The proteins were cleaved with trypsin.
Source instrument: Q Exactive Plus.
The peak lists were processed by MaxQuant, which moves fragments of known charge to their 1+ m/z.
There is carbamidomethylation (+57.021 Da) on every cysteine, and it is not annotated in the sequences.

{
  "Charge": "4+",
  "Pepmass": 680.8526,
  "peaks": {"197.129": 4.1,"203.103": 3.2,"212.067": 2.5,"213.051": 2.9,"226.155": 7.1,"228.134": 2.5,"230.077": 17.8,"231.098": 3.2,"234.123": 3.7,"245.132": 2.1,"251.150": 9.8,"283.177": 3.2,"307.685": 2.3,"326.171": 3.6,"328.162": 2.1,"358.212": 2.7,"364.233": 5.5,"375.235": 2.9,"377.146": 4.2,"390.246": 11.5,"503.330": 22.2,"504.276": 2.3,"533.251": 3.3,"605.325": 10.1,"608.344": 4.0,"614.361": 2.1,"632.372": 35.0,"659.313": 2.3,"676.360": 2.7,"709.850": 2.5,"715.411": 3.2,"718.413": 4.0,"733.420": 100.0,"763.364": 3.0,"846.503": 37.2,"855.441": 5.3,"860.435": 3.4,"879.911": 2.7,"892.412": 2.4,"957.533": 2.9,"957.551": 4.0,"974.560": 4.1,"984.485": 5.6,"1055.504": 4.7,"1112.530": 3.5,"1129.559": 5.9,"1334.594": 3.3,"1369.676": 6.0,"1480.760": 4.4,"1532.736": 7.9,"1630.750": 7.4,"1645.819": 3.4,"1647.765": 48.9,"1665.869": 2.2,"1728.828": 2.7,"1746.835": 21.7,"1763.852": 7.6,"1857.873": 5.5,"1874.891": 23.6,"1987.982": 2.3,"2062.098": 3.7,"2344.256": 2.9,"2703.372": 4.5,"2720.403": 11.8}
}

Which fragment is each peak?
y3 = 390.246, y4 = 503.330, y5 = 632.372, y6 = 733.420, y7 = 846.503, y8 = 974.560, y11²⁺ = 676.360, y12 = 1480.760, y14 = 1665.869, y18 = 2062.098, y21 = 2344.256, b2 = 230.077, b3 = 377.146, b6 = 659.313, b8 = 855.441, b9 = 984.485, b10 = 1055.504, b11 = 1112.530, b13 = 1369.676, b14 = 1532.736, b15 = 1647.765, b16 = 1746.835, b17 = 1874.891, b18 = 1987.982, y5-H2O = 614.361, y5-H2O²⁺ = 307.685, y6-H2O = 715.411, y6-H2O²⁺ = 358.212, y8-NH3 = 957.533, b2-H2O = 212.067, b2-NH3 = 213.051, b15-NH3 = 1630.750, b16-H2O = 1728.828, b17-NH3 = 1857.873, precursor = 2720.403, int. PV = 197.129, int. TE-CO = 203.103, int. PK = 226.155, int. VQ = 228.134, int. TE = 231.098, int. GPK = 283.177, int. PVE = 326.171

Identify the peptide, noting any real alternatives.
1. DNFGPKPVEAGKEYDVQITEISRK [firm, 99%]

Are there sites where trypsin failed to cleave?
Uncut after K12 and R23; total 2.

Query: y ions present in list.
y3, y4, y5, y6, y7, y8, y11, y12, y14, y18 and y21.

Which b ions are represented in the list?
b2, b3, b6, b8, b9, b10, b11, b13, b14, b15, b16, b17 and b18.